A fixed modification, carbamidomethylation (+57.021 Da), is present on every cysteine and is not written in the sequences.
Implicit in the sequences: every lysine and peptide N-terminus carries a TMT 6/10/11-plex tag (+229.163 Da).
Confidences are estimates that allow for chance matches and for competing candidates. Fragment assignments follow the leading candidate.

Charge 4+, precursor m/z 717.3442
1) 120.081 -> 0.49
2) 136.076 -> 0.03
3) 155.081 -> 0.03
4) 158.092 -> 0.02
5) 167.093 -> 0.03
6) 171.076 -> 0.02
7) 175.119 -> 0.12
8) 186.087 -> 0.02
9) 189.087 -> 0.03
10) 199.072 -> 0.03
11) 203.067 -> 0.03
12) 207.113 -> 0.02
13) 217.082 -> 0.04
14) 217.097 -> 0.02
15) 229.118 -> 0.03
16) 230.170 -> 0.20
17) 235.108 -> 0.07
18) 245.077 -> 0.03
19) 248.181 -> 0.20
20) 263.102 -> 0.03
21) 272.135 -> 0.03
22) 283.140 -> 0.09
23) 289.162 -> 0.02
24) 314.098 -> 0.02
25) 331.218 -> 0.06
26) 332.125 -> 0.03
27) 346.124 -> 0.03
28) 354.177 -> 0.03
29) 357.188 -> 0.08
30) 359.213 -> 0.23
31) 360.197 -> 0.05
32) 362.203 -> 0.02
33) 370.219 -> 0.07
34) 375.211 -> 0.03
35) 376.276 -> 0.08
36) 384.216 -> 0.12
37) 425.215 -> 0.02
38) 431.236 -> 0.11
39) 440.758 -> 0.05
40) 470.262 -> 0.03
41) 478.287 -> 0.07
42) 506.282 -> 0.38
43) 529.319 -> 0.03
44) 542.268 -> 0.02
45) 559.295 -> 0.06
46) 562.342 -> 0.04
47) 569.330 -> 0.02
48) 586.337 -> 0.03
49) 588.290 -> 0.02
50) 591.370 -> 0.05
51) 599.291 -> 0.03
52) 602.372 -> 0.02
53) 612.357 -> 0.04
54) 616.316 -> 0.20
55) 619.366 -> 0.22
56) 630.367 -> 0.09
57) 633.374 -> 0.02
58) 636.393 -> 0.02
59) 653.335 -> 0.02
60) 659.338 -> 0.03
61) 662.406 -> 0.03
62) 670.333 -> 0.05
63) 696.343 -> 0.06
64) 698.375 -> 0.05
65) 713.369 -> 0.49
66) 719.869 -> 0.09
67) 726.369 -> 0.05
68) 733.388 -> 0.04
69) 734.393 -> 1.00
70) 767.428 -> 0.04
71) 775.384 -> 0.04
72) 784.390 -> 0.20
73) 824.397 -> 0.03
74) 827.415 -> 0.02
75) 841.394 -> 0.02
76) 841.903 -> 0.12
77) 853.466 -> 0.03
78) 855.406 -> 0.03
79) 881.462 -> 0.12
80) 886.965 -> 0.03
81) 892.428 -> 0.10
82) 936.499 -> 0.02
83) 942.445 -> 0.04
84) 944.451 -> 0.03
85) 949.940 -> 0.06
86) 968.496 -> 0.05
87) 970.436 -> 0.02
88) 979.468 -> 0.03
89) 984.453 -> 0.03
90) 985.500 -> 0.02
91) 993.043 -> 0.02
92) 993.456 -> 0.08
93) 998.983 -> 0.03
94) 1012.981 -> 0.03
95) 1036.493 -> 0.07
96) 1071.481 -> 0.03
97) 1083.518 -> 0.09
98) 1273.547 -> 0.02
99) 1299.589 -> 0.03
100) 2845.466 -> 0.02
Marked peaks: 120.081 imm. F | 155.081 PG internal | 158.092 y1-NH3 | 175.119 y1 | 186.087 GQ internal | 189.087 DT-CO internal | 199.072 DT-H2O internal | 203.067 SD internal | 207.113 FS-CO internal | 217.082 DT internal | 217.097 FS-H2O internal | 229.118 ID internal | 230.170 intact tag | 235.108 FS internal | 245.077 DE internal | 263.102 DF internal | 272.135 y2-NH3 | 283.140 PGQ internal | 289.162 y2 | 331.218 a1 | 346.124 TDE internal | 354.177 PGQA internal | 357.188 y7++ | 359.213 b1 | 360.197 y3 | 425.215 PGQAA internal | 431.236 y4 | 478.287 a2 | 506.282 b2 | 542.268 y5-NH3 | 559.295 y5 | 588.290 y11-NH3++ | 591.370 a3 | 599.291 y6-NH3 | 616.316 y6 | 619.366 b3 | 670.333 y12++ | 696.343 y7-NH3 | 713.369 y7 | 719.869 y13++ | 734.393 b4 | 775.384 y14-H2O++ | 784.390 y14++ | 824.397 y8-H2O | 841.903 y15++ | 853.466 a5 | 881.462 b5 | 892.428 y16++ | 944.451 b14++ | 949.940 y17++ | 968.496 b6 | 979.468 y9 | 984.453 y18-H2O++ | 993.456 y18++ | 1012.981 b15++ | 1036.493 y10 | 1083.518 b7 | 1299.589 b9
Plausible peptides:
* EFIDFSDTDEVFRGHEPGQAANR, 99%
Molecular formula: C122[13C]4H185N34[15N]O42
Monoisotopic mass: 2865.3521 Da
Intensity explained: 78%
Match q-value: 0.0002
Protein match: Exportin-4 (XPO4, Q9C0E2)
Residues the ladder does not order: F12-R13

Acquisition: Sample organism: Homo sapiens. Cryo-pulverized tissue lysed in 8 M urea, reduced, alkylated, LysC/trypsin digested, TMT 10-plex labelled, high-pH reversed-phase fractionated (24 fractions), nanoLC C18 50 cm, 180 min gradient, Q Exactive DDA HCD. Sample details: material: lung tissue; clinical group: never-smoker lung adenocarcinoma without EGFR or ALK alteration; extract: tryptic peptides, high-pH reversed-phase fraction, global proteome; fraction: 21. Digestion: trypsin. Peptides were fragmented with HCD and the spectra were recorded on Q Exactive.